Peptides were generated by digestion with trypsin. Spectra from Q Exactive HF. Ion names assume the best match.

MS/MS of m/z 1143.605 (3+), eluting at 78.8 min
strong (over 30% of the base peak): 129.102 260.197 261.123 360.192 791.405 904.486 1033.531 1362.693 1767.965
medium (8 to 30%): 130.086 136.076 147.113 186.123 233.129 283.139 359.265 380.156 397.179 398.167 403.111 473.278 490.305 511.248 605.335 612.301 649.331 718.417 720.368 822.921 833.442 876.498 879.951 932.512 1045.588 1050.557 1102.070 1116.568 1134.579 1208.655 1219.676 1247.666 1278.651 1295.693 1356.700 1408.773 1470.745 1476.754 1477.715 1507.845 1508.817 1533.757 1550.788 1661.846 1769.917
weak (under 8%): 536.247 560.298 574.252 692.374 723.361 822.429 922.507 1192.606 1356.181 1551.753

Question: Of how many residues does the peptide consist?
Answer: Residue count: 30.

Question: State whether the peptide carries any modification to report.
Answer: No modification to report.

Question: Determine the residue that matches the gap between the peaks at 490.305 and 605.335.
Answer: The distance between the peaks is 115.030, which fits the residue mass of aspartate (D), 115.027.

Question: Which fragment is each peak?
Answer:
ion	m/z
y1	147.113
y2	260.197
y3	359.265
y4	490.305
y5	605.335
y6	718.417
y7	833.442
y8	932.512
y9	1045.588
y10	1208.655
y11	1295.693
y12	1408.773
y13	1507.845
y15	1767.965
b4	536.247
b5	649.331
b6	720.368
b7	791.405
b8	904.486
b9	1033.531
b10	1134.579
b11	1247.666
b12	1362.693
b14	1533.757
b15	1661.846
b16^2+	879.951
b21^2+	1192.606
y1-H2O	129.102
y1-NH3	130.086
y4-NH3	473.278
y11-NH3	1278.651
b10-H2O	1116.568
b15-H2O^2+	822.429
b15-NH3^2+	822.921
b20-H2O^2+	1102.070
a6	692.374
a8	876.498
a11	1219.676
int(GK)	186.123
int(PY-CO)	233.129
int(PY)	261.123
int(PYV)	360.192
Imm-Y	136.076

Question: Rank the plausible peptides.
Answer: DRTYLAALETLDNGKPYVISYLVDLDMVLK
Conf.: almost certain
Lower-ranked matches: none

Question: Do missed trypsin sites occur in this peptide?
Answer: The peptide has 1, after R2.

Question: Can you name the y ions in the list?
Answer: y1, y2, y3, y4, y5, y6, y7, y8, y9, y10, y11, y12, y13 and y15.

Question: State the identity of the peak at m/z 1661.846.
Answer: The m/z 1661.846 peak is b15, meaning the first 15 residues (DRTYLAALETLDNGK), charge 1+.

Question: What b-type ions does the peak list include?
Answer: b4, b5, b6, b7, b8, b9, b10, b11, b12, b14, b15, b16 and b21.